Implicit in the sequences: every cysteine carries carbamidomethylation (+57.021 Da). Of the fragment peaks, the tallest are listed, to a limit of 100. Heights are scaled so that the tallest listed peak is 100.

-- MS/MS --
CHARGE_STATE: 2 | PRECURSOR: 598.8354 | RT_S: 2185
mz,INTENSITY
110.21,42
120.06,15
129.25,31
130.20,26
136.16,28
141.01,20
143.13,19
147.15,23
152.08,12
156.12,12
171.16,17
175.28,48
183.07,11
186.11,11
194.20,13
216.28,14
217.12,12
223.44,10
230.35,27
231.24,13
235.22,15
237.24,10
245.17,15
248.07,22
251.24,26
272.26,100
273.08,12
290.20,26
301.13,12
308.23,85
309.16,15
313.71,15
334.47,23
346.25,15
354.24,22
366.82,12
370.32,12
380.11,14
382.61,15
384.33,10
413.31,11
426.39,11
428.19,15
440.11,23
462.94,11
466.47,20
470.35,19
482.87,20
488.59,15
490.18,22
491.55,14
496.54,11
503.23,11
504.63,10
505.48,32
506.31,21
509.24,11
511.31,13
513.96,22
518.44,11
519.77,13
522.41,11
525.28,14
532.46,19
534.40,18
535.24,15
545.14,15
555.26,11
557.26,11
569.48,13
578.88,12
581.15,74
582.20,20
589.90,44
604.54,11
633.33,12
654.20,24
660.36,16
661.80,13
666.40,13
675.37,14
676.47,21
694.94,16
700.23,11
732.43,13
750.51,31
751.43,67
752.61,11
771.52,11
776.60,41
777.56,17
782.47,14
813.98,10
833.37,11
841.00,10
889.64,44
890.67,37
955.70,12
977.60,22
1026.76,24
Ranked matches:
- AVHLTEQGITK | 99%
Modified residues: none; Monoisotopic mass: 1195.6561 Da; Cleavages seen: 5 of 10; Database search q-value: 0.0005; Observed mass: 1195.656 Da; Residues the ladder does not order: A1-V2, E6-T10
Matched peaks: 110.21 = H immonium, 129.25 = y1-H2O, 143.13 = a2, 147.15 = y1, 171.16 = b2, 290.20 = b3-H2O, 308.23 = b3, 522.41 = b5, 589.90 = precursor-H2O²⁺, 675.37 = y6, 776.60 = y7, 777.56 = y7 isotope, 889.64 = y8, 1026.76 = y9

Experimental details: Organism of origin: Deinococcus radiodurans R1 = ATCC 13939 = DSM 20539. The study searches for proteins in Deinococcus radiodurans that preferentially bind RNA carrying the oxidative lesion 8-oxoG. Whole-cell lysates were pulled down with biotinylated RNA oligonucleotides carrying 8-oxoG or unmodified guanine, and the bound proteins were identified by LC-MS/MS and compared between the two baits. Sample details: strain: R1 (ATCC 13939); material: whole-cell lysate; genotype: wild type; treatment: 8-oxoG-modified RNA bait; medium: TGY; time: harvested at OD600 0.8; extract: RNA affinity pull-down eluate. Digestion: trypsin. The technique used to fragment the peptides was HCD. Fragment tolerance: 0.5 m/z.